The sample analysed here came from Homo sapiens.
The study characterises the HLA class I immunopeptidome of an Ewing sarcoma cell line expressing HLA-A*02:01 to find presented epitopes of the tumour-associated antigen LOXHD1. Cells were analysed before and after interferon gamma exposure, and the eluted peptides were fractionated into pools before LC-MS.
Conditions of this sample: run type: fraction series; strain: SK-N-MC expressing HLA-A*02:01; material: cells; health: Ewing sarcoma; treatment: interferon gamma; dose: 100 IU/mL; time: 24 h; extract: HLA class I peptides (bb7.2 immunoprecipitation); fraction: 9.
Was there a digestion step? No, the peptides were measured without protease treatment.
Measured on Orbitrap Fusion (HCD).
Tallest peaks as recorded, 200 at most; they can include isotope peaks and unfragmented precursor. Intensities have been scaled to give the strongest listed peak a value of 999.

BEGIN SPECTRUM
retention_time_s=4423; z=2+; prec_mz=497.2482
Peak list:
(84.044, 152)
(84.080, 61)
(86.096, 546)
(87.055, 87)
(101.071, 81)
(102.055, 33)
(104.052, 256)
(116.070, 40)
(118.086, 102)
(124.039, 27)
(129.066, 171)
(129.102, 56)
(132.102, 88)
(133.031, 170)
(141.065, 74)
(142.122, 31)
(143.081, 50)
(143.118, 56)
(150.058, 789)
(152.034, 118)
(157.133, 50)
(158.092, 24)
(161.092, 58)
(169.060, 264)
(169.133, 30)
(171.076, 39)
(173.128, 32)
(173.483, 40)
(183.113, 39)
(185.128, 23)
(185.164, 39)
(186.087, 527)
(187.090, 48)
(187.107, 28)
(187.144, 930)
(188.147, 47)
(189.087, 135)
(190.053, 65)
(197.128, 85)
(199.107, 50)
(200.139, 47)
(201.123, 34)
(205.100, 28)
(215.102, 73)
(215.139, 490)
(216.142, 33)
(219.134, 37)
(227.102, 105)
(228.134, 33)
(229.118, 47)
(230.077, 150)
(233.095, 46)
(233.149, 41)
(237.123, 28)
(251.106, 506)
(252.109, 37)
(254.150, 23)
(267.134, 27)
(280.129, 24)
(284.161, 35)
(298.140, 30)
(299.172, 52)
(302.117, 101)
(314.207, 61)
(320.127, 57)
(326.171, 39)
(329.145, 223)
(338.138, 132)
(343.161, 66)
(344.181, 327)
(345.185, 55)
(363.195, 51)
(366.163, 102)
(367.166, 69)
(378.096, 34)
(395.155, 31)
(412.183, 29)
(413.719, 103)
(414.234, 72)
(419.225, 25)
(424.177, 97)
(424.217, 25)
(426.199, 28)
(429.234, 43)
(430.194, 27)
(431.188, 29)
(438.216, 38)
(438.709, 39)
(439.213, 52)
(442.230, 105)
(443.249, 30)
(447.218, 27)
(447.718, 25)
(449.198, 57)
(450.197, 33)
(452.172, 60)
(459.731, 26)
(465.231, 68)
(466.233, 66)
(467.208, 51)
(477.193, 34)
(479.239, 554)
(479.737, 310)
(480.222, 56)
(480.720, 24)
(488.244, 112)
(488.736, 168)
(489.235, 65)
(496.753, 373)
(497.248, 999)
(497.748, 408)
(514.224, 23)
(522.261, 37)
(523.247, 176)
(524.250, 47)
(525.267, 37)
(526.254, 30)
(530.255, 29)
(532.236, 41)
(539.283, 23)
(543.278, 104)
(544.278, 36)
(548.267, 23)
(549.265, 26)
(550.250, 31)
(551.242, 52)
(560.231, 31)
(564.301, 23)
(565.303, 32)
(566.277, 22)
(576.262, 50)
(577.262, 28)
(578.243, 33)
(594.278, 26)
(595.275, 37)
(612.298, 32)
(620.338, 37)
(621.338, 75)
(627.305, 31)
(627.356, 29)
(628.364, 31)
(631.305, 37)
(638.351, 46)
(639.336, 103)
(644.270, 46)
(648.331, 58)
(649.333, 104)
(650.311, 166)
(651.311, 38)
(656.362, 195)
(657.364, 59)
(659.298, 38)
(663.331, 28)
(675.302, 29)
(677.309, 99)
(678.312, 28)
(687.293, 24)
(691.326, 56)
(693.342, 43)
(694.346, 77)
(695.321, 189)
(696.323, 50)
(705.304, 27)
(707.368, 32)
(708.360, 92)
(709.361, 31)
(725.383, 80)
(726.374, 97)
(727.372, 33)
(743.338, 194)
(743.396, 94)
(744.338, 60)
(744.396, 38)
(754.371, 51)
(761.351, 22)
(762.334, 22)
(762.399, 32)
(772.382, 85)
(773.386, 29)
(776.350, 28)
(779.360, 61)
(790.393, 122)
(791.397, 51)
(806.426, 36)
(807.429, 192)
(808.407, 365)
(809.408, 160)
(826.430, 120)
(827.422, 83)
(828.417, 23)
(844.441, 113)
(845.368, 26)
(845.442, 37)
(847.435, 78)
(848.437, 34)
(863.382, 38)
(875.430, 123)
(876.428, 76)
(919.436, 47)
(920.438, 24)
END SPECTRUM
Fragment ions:
150.058 y1+
251.106 y2+
338.138 y3+
779.360 y7+
215.139 b2+
314.207 b3+
429.234 b4+
543.278 b5+
656.362 b6+
743.396 b7+
844.441 b8+
233.095 y2-H2O+
320.127 y3-H2O+
761.351 y7-H2O+
762.334 y7-NH3+
197.128 b2-H2O+
525.267 b5-H2O+
526.254 b5-NH3+
638.351 b6-H2O+
639.336 b6-NH3+
725.383 b7-H2O+
726.374 b7-NH3+
826.430 b8-H2O+
827.422 b8-NH3+
187.144 a2+
628.364 a6+
488.244 precursor-H2O++
488.736 precursor-NH3++
497.248 precursor++
161.092 int ST-CO
171.076 int ST-H2O
173.128 int IS-CO
183.113 int IS-H2O
187.107 int VD-CO
189.087 int ST
200.139 int NI-CO
201.123 int IS
215.102 int VD
228.134 int NI
230.077 int DN
329.145 int VDN
343.161 int DNI
430.194 int DNIS
442.230 int LVDN
86.096 imm(L/I)
87.055 imm(N)
104.052 imm(M)
188.147 a2+ iso1
216.142 b2+ iso1
252.109 y2+ iso1
489.235 precursor-NH3++ iso1
497.748 precursor++ iso1
544.278 b5+ iso1
657.364 b6+ iso1
727.372 b7-NH3+ iso1
744.396 b7+ iso1
845.442 b8+ iso1
Putative peptide: TLVDNISTM
Estimated confidence: 99%
Close rivals: none
Calculated monoisotopic mass: 992.4848 Da; Precursor error: -3.0 ppm; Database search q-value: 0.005; Organism: Homo sapiens; Stretches of unproven order: T1-L2